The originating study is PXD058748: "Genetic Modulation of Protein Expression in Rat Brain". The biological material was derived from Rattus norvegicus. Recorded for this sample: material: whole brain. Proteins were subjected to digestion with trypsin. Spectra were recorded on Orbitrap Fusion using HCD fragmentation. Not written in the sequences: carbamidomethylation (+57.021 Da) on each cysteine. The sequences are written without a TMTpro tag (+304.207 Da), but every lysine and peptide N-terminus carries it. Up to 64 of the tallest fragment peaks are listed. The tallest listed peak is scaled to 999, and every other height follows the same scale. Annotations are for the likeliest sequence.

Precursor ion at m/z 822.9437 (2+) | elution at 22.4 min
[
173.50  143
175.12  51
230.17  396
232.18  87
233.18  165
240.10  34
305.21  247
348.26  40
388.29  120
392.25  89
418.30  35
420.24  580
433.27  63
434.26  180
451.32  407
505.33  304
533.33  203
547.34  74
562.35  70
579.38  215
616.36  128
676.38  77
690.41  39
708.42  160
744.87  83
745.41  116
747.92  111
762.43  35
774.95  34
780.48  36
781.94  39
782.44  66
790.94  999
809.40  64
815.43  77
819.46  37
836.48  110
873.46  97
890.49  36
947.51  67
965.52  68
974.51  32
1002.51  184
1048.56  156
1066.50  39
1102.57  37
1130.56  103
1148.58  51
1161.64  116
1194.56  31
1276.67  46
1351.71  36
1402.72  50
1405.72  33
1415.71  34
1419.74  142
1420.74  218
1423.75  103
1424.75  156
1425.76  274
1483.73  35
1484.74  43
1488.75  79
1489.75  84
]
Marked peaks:
y1	451.32
y2	579.38
y3	708.42
y4	836.48
y5	965.52
b1	420.24
b2	533.33
b4	809.40
b6	1066.50
b7	1194.56
y2-NH3	562.35
y3-H2O	690.41
y4-NH3	819.46
y5-H2O	947.51
y6-CH4SO	1048.56
y7-CH4SO	1161.64
b3-CH4SO	616.36
b4-CH4SO	745.41
b5-CH4SO	873.46
b6-CH4SO	1002.51
b7-CH4SO	1130.56
a1	392.25
a2	505.33
precursor-CH4SO^2	790.94
tag ion	305.21
Assignment: DIM(ox)EQEQK
Certainty: 99%
Modifications: oxidation on M3
Molecular formula: C57[13C]14H119N13[15N]4O24S
Calculated mass: 1643.8686 Da
Explained intensity: 57%
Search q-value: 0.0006
Species: Rattus norvegicus
Residues whose order the peaks leave open: none